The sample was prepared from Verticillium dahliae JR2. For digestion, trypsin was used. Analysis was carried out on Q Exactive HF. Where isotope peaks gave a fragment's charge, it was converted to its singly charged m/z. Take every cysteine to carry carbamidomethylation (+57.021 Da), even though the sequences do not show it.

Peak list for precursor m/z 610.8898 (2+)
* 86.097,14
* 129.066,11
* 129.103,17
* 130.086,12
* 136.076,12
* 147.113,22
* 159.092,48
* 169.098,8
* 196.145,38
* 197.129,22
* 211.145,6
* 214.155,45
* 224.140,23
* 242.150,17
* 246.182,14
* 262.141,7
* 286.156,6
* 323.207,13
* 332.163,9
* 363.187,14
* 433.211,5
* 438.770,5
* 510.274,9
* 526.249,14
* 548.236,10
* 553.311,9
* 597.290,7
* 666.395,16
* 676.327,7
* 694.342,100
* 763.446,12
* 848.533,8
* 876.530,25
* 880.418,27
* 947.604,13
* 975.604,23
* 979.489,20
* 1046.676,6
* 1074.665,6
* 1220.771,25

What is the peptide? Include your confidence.
GRIPEIPLVVK (prob. 99%)

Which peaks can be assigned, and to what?
86.097: Imm-L/I | 129.103: y1-H2O | 130.086: y1-NH3 | 147.113: y1 | 246.182: y2 | 438.770: b8^2 | 553.311: b5 | 666.395: b6 | 763.446: b7 | 848.533: a8 | 876.530: b8 | 947.604: a9 | 975.604: b9 | 1046.676: a10 | 1074.665: b10 | 1220.771: precursor

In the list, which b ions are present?
b5, b6, b7, b8, b9 and b10.